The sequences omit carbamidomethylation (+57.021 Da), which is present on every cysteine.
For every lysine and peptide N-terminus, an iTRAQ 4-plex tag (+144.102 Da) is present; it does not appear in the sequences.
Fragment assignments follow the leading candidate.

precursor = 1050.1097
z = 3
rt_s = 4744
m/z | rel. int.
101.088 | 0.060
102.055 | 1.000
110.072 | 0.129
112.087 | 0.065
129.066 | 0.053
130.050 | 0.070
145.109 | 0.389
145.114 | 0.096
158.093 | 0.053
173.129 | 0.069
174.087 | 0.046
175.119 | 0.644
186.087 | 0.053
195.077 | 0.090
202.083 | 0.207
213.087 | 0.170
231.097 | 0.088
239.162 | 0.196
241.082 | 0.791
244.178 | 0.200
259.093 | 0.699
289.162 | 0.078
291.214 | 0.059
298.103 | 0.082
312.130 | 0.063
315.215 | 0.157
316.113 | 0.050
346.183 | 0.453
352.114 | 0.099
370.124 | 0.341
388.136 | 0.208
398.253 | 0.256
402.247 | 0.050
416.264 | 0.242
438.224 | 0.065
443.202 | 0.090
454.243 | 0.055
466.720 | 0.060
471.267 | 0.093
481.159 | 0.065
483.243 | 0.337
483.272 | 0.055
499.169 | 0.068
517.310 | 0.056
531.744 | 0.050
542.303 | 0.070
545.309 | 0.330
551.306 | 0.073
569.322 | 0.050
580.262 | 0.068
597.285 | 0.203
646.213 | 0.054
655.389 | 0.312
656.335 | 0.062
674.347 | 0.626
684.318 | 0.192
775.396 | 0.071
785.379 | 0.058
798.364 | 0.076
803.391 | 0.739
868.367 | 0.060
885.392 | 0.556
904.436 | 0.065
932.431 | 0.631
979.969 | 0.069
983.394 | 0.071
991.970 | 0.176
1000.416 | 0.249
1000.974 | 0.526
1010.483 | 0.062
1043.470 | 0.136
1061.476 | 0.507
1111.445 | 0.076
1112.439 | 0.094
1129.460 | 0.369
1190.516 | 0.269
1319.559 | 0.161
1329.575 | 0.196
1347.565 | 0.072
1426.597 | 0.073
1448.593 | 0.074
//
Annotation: 175.119 y1 +R, 289.162 y2 +N, 346.183 y3 +G, 483.243 y4 +H, 597.285 y5 +N, 684.318 y6 +S, 798.364 y7 +N, 885.392 y8 +S, 443.202 y8^2, 1000.416 y9 +D, 1129.460 y10 +E, 1329.575 y12 +SI, 244.178 b1 +V, 315.215 b2 +A, 416.264 b3 +T, 545.309 b4 +E, 674.347 b5 +E, 803.391 b6 +E, 932.431 b7 +E, 1061.476 b8 +E, 1190.516 b9 +E, 1319.559 b10 +E, 1448.593 b11 +E, 158.093 y1-NH3, 580.262 y5-NH3, 868.367 y8-NH3, 983.394 y9-NH3, 1111.445 y10-H2O, 1112.439 y10-NH3, 1426.597 y13-NH3, 398.253 b3-H2O, 656.335 b5-H2O, 785.379 b6-H2O, 1043.470 b8-H2O, 517.310 a4, 775.396 a6, 904.436 a7, 129.066 int GA, 174.087 int NS-CO, 186.087 int AN, 202.083 int NS, 213.087 int TE-H2O, 231.097 int TE, 241.082 int EE-H2O, 259.093 int EE, 298.103 int EEG-H2O, 316.113 int EEG, 370.124 int EEE-H2O, 388.136 int EEE, 102.055 immonium E, 110.072 immonium H, 112.087 immonium R-NH3, 145.109 whole tag
Call: VATEEEEEEEEEGANSIEDSNSNHGNR (confident, 99%)
Chemical formula: C120[13C]3H190N37[15N]O59; Monoisotopic mass: 3147.3106 Da; Explained intensity: 82%; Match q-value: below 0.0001; Source protein: Zinc finger protein 318 (Znf318, Q99PP2); Location: 1812-1838; Neutral mass: 3147.307 Da

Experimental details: The sample derives from Mus musculus. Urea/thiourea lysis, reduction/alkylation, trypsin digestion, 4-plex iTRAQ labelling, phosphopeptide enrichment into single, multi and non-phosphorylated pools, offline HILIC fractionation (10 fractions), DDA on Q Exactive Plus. Experimental condition: material: primary astrocytes; extract: singly phosphorylated peptides; fraction: 2. Digestion of the proteins employed trypsin.